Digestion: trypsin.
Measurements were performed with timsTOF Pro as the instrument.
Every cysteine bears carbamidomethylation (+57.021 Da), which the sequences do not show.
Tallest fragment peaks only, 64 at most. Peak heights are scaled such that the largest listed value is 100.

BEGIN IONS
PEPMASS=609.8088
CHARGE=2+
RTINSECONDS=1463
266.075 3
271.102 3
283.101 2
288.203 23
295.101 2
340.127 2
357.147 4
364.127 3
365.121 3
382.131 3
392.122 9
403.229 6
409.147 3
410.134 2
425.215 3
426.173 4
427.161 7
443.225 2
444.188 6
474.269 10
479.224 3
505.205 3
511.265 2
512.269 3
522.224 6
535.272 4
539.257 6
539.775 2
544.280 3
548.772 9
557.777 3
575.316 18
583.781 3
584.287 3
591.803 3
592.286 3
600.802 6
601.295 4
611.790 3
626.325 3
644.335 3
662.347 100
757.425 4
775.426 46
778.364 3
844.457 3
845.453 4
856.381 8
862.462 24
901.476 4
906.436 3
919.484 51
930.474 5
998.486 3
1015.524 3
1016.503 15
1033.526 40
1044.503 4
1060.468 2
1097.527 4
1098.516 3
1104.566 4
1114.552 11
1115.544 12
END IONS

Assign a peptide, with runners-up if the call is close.
NANGSISTADLR (confidence 99%)

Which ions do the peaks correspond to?
283.10: b3-NH3, 288.20: y2, 340.13: b4-NH3, 357.15: b4, 403.23: y3, 426.17: b5-H2O, 427.16: b5-NH3, 444.19: b5, 474.27: y4, 539.26: b6-H2O, 544.28: y11-NH3++, 575.32: y5, 600.80: parent-H2O++, 601.30: parent-NH3++, 644.34: y6-H2O, 662.35: y6, 757.43: y7-H2O, 775.43: y7, 844.46: y8-H2O, 862.46: y8, 901.48: y9-H2O, 919.48: y9, 1015.52: y10-H2O, 1016.50: y10-NH3, 1033.53: y10, 1044.50: b11, 1104.57: y11

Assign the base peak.
Peak at m/z 662.347, assigned y6: the last 6 residues (STADLR), charge 1+.

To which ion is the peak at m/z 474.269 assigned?
Peak at m/z 474.269, assigned y4: the last 4 residues (ADLR), charge 1+.

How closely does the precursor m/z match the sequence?
The m/z calculates to 609.8073, so the error is +2.5 ppm.

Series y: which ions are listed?
y2, y3, y4, y5, y6, y7, y8, y9, y10 and y11.